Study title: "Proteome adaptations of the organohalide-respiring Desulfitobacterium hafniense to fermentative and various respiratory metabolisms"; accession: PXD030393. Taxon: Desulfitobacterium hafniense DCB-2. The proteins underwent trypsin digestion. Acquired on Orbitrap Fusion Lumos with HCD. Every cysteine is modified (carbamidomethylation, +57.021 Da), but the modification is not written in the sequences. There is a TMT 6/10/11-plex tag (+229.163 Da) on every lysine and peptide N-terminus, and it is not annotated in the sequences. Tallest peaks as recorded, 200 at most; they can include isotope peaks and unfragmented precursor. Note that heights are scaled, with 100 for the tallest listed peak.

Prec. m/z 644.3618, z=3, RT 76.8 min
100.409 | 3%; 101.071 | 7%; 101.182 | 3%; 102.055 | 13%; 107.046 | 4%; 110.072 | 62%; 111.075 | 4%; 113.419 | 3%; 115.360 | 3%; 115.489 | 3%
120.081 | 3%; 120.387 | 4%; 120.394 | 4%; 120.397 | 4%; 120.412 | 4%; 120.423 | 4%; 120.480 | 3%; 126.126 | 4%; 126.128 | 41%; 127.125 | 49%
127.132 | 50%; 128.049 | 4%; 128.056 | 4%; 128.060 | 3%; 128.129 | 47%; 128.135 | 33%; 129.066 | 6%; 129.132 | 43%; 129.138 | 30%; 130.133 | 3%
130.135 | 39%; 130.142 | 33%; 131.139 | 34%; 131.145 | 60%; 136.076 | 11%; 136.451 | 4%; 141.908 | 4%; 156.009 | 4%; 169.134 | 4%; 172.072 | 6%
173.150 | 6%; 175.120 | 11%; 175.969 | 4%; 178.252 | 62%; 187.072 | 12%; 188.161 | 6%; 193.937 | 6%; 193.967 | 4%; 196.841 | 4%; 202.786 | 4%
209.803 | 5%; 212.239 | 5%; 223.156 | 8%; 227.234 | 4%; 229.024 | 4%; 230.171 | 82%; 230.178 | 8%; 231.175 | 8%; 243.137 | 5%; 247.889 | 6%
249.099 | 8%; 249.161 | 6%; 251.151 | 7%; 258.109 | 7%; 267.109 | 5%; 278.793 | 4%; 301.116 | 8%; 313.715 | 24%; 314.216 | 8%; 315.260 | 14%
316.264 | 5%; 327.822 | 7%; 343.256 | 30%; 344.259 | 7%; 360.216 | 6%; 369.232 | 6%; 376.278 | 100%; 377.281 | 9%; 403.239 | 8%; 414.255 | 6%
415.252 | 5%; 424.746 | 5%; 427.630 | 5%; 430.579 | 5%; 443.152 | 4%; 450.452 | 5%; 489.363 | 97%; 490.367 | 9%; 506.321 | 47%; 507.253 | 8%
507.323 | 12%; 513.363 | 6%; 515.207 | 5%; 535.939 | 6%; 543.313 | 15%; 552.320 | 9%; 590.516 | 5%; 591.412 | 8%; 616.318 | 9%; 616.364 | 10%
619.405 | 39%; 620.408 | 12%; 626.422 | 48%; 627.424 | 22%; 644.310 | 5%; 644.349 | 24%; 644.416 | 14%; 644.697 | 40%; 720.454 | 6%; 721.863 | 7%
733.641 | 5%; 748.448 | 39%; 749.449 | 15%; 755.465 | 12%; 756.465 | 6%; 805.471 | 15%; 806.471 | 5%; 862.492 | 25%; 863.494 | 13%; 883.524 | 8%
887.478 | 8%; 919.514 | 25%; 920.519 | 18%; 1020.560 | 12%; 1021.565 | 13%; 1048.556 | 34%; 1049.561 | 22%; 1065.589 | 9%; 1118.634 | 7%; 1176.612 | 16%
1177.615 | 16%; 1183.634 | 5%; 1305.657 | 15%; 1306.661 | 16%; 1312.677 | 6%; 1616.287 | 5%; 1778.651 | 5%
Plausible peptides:
  IYIEGGGEQEHLK (prob. 0.99)
Mods: only the fixed ones | Elemental formula: C81[13C]8H141N19[15N]2O26 | Monoisotopic mass: 1930.0566 Da | Mass error: +3.6 ppm | Bond coverage: 12 of 12 | Protein match: DUF4276 family protein (Dhaf_0104, B8FZ90) | Residues: 11-23 | Organism: Desulfitobacterium hafniense | Precursor neutral mass: 1930.064 Da
Annotated peaks: 376.278 (y1), 489.363 (y2), 230.171 (whole tag), 110.072 (imm. H), 131.145 (reporter), 127.132 (reporter), 127.125 (reporter), 626.422 (y3), 128.129 (reporter), 506.321 (b2), 129.132 (reporter), 126.128 (reporter), 130.135 (reporter), 619.405 (b3), 748.448 (b4), 1048.556 (b8), 131.139 (reporter), 130.142 (reporter), 128.135 (reporter), 129.138 (reporter), 343.256 (b1), 862.492 (b6), 919.514 (b7), 313.715 (y3++), 627.424 (y3 M+1), 1049.561 (b8 M+1), 920.519 (b7 M+1), 1177.615 (b9 M+1), 1306.661 (b10 M+1), 1176.612 (b9), 749.449 (b4 M+1), 1305.657 (b10), 805.471 (b5), 315.260 (a1), 863.494 (b6 M+1), 102.055 (imm. E), 1021.565 (a8 M+1), 755.465 (y4), 1020.560 (a8), 507.323 (b2 M+1), 187.072 (int EG), 620.408 (b3 M+1), 136.076 (imm. Y), 377.281 (y1 M+1), 490.367 (y2 M+1), 883.524 (y5), 231.175 (whole tag M+1), 249.099 (int EH-H2O), 223.156 (int HL-CO), 591.412 (a3), 301.116 (int EGGG), 314.216 (y3++ M+1), 251.151 (int HL), 344.259 (b1 M+1), 721.863 (b11++), 258.109 (int EQ), 101.071 (imm. Q), 172.072 (int GGG), 756.465 (y4 M+1), 369.232 (y4-H2O++), 720.454 (a4), 1312.677 (y10), 806.471 (b5 M+1), 1183.634 (y9), 267.109 (int EH), 243.137 (int IE), 316.264 (a1 M+1), 111.075 (imm. H M+1), 126.126 (reporter), 130.133 (reporter)